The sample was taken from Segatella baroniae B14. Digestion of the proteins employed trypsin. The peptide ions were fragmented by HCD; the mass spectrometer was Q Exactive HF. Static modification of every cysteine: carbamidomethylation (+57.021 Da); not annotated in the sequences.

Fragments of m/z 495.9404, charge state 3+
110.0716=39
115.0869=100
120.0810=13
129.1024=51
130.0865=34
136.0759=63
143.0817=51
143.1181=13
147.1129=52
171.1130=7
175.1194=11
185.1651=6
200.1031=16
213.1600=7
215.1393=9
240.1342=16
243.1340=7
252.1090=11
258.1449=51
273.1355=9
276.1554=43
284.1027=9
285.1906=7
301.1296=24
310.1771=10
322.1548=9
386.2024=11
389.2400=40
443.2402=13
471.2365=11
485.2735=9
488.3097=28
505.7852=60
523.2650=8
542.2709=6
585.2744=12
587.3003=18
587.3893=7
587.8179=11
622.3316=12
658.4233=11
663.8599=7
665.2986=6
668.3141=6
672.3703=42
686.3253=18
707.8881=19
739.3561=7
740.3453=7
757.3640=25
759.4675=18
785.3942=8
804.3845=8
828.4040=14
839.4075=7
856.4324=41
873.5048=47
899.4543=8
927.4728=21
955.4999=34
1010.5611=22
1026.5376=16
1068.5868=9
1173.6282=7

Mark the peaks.
m/z 115.0869: a2
m/z 136.0759: Y immonium
m/z 505.7852: y9^2
m/z 147.1129: y1
m/z 129.1024: y1-H2O
m/z 143.0817: b2
m/z 258.1449: y2-H2O
m/z 873.5048: y8
m/z 276.1554: y2
m/z 672.3703: y12^2
m/z 389.2400: y3
m/z 110.0716: H immonium
m/z 130.0865: y1-NH3
m/z 488.3097: y4
m/z 301.1296: YH internal
m/z 1010.5611: y9
m/z 707.8881: y13^2
m/z 759.4675: y7
m/z 200.1031: b3
m/z 828.4040: b8
m/z 143.1181: GL-CO internal
m/z 386.2024: NTAV internal
m/z 471.2365: GLYH internal
m/z 252.1090: HN internal
m/z 215.1393: IE-CO internal
m/z 273.1355: YH-CO internal
m/z 663.8599: y12-NH3^2
m/z 243.1340: IE internal
m/z 171.1130: GL internal
m/z 1173.6282: y10
m/z 213.1600: VI internal
m/z 285.1906: y5-H2O^2
m/z 185.1651: VI-CO internal

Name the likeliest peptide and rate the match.
  AAGLYHNTAVVIEK, probability 99%

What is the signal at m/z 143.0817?
m/z 143.0817: b2, the first 2 residues (AA), charge 1+.

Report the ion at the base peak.
m/z 115.0869 is identified as a2, representing the first 2 residues (AA), charge 1+, minus CO.

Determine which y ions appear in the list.
y1, y2, y3, y4, y7, y8, y9, y10, y12 and y13.